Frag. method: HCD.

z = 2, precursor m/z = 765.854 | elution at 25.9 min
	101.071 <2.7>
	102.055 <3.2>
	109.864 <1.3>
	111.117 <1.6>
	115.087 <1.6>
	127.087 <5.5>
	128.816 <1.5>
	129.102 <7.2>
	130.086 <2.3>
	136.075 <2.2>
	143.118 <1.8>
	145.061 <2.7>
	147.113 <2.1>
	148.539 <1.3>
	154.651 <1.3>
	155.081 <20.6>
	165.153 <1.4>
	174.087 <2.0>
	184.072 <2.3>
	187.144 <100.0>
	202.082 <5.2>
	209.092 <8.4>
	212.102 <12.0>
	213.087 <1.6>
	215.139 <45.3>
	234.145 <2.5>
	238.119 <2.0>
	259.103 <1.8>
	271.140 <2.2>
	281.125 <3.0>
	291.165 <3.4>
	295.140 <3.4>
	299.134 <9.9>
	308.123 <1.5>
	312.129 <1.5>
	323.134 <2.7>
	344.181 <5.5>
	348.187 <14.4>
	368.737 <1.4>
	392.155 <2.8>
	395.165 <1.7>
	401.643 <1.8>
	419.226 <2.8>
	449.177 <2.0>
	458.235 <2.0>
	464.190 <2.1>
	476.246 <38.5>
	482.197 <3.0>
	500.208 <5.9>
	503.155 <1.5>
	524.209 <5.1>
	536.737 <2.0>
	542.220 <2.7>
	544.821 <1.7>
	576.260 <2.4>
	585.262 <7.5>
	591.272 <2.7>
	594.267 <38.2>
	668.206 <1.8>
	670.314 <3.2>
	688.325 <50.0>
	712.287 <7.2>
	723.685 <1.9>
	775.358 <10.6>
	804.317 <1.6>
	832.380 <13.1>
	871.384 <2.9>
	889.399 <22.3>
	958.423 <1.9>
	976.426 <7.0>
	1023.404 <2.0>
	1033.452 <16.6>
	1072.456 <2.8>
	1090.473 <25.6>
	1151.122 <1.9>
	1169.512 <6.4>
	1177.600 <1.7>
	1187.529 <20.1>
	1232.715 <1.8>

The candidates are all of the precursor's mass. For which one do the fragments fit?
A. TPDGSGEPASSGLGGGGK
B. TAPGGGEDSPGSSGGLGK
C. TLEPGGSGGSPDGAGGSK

C: TLEPGGSGGSPDGAGGSK. b and y ions matched in the spectrum: 1 for A, 1 for B and 18 for C.

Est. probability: 99%
Identified fragments: 147.113 y1+ | 234.145 y2+ | 291.165 y3+ | 348.187 y4+ | 419.226 y5+ | 476.246 y6+ | 591.272 y7+ | 688.325 y8+ | 775.358 y9+ | 832.380 y10+ | 889.399 y11+ | 976.426 y12+ | 1033.452 y13+ | 1090.473 y14+ | 1187.529 y15+ | 594.267 y15++ | 215.139 b2+ | 344.181 b3+ | 129.102 y1-H2O+ | 130.086 y1-NH3+ | 458.235 y6-H2O+ | 670.314 y8-H2O+ | 871.384 y11-H2O+ | 958.423 y12-H2O+ | 1072.456 y14-H2O+ | 536.737 y14-H2O++ | 1169.512 y15-H2O+ | 585.262 y15-H2O++ | 187.144 a2+ | 127.087 int. PG-CO | 145.061 int. GS | 155.081 int. PG | 184.072 int. GGS-H2O | 202.082 int. GGS | 212.102 int. PGG | 213.087 int. PD | 259.103 int. GGSG | 299.134 int. PGGS | 102.055 imm E